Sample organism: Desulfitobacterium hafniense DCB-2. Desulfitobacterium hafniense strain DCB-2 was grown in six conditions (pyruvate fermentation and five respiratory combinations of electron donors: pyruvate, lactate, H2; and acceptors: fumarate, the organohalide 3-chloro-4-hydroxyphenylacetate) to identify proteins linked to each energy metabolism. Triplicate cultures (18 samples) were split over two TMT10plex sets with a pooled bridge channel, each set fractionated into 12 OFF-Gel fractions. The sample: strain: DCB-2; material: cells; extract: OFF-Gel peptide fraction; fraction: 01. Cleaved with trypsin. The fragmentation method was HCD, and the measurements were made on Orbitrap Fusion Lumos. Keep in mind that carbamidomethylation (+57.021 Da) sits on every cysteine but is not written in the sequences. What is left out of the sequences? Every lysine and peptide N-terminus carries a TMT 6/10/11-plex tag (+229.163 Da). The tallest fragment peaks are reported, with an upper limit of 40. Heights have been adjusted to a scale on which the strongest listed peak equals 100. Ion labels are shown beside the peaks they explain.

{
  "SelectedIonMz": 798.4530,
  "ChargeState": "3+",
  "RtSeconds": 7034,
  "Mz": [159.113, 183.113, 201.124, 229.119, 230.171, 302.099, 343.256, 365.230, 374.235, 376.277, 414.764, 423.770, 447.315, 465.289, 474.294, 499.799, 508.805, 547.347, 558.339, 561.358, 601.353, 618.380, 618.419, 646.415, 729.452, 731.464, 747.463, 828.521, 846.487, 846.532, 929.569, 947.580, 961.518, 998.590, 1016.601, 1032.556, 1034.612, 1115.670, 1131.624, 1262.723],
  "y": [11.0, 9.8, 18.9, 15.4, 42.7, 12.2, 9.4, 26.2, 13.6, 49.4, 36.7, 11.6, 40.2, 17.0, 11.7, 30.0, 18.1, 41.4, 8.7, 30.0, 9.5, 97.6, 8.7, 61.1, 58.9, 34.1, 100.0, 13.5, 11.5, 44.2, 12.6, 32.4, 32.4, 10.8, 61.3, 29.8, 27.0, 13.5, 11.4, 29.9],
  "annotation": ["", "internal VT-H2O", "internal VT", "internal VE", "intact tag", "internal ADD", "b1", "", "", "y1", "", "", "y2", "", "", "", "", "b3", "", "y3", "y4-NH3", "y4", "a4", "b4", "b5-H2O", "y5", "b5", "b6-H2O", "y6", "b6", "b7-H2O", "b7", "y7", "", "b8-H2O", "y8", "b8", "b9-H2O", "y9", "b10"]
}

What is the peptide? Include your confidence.
IGFVTVTSVEVADDLGNAK (confidence 0.99)

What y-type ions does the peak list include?
y1, y2, y3, y4, y5, y6, y7, y8 and y9.

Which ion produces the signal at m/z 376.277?
m/z 376.277 represents y1, namely the last residue (K), charge 1+.